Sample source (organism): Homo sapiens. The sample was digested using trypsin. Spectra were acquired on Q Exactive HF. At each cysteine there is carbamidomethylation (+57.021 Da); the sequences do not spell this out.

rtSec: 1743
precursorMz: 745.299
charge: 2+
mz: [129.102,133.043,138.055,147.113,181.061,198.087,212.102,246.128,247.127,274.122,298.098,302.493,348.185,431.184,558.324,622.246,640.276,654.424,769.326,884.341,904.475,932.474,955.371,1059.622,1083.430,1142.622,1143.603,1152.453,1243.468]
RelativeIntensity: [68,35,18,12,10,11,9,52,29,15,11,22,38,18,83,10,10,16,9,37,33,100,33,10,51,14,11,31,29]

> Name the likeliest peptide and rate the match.
* KCSYTEDAQCID	confident, 99%

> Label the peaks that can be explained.
Imm-C(cam) (133.043), y2 (247.127), b10^2+ (622.246), b5 (640.276), b6 (769.326), b7 (884.341), b8 (955.371), b9 (1083.430), b10 (1243.468)

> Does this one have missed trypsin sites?
1, located after K1.